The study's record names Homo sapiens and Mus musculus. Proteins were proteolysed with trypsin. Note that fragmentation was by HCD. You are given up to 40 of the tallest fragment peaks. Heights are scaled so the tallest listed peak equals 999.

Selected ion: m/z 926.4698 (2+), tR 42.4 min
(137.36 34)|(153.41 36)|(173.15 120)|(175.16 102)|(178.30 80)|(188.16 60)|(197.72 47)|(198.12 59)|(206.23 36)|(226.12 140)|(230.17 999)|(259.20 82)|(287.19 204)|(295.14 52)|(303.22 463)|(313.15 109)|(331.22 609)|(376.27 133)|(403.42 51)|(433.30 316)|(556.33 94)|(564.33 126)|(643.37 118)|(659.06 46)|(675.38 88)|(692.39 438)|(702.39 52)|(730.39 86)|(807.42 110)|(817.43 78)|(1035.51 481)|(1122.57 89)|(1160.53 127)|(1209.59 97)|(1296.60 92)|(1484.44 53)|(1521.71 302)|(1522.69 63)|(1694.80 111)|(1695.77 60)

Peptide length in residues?
Residue count: 13.

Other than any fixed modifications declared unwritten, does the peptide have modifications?
Yes: a TMT 6/10/11-plex tag on the N-terminus and a TMT 6/10/11-plex tag on K13.

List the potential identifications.
- (+229.16)-TPQSSSPMDQMGK(+229.16): confident, 99%

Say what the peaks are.
198.12  PQ-CO internal
226.12  PQ internal
230.17  cleaved tag
295.14  PQS-H2O internal
303.22  a1
313.15  PQS internal
331.22  b1
376.27  y1
433.30  y2
556.33  b3
564.33  y3
643.37  b4
675.38  y4-NH3
692.39  y4
730.39  b5
807.42  y5
817.43  b6
1035.51  y7
1160.53  b9
1209.59  y9
1296.60  y10
1521.71  y12